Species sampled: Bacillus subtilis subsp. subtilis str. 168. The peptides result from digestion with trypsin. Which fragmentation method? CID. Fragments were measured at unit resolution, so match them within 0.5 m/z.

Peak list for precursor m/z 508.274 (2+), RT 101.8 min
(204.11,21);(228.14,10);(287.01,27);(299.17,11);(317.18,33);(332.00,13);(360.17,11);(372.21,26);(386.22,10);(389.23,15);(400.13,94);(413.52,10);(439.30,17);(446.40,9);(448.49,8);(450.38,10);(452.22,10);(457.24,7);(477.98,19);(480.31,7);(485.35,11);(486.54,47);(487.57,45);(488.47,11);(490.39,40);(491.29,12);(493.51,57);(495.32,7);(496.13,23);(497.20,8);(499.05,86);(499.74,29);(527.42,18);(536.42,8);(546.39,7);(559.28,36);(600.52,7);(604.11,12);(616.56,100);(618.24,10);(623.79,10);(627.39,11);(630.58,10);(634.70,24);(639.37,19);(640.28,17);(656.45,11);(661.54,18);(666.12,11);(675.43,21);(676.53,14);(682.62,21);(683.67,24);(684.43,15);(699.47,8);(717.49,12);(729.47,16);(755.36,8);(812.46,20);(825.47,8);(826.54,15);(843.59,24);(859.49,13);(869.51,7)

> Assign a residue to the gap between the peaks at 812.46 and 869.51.
Measured gap 57.05 versus residue mass 57.02: a match to glycine (G).

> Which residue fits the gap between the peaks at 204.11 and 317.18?
Between the peaks lies a gap of 113.07, matching leucine or isoleucine (L/I), for which the residue mass is 113.08.

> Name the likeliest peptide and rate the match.
1) [Carbamyl]-ENLLGEIGK - 90%

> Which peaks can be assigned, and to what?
[(204.11, "y2"), (287.01, "b2"), (299.17, "y3-H2O"), (317.18, "y3"), (372.21, "a3"), (400.13, "b3"), (446.40, "y4"), (495.32, "b4-H2O"), (496.13, "b4-NH3"), (497.20, "b4-NH3 isotope"), (499.05, "prec-H2O²⁺"), (616.56, "y6"), (699.47, "b6"), (729.47, "y7"), (812.46, "b7"), (825.47, "y8-H2O"), (843.59, "y8"), (869.51, "b8")]

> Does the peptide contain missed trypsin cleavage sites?
No, none.

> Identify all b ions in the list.
b2, b3, b6, b7 and b8.